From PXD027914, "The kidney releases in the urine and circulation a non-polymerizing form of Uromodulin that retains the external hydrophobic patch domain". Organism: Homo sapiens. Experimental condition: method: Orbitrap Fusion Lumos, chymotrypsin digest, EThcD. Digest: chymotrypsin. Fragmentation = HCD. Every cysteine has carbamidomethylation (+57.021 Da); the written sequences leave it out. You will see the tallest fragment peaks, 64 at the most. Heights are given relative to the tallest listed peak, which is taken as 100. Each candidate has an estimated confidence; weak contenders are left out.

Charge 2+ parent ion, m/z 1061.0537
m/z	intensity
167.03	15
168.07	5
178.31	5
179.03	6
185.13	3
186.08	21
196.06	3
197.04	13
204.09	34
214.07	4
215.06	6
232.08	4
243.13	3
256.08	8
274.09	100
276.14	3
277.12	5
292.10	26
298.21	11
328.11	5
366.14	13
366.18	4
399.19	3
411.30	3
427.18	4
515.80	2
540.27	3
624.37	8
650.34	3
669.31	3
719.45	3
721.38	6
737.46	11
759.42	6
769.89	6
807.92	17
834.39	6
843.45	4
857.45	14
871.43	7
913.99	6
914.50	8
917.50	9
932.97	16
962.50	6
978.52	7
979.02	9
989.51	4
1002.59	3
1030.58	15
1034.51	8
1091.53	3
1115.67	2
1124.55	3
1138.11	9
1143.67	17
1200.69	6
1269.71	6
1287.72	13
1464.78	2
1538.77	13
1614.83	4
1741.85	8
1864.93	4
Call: DIHQRAPVILGSPDDVLEF (0.99)
Mods: none | Bond coverage: 12 of 18 | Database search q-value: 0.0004 | Protein's organism: Homo sapiens | Neutral mass: 2120.093 Da | Specificity: one end was not made by the enzyme
Ions assigned: 834.39 y7 | 1091.53 y10 | 366.18 b3 | 650.34 b5 | 721.38 b6 | 917.50 b8 | 1030.58 b9 | 515.80 b9(2+) | 1143.67 b10 | 1200.69 b11 | 1287.72 b12 | 1614.83 b15 | 807.92 b15(2+) | 857.45 b16(2+) | 913.99 b17(2+) | 978.52 b18(2+) | 277.12 y2-H2O | 1269.71 b12-H2O | 1002.59 a9 | 1115.67 a10 | 328.11 internal PDD | 427.18 internal PDDV | 540.27 internal PDDVL | 669.31 internal PDDVLE | 914.50 b17(2+) M+1 | 979.02 b18(2+) M+1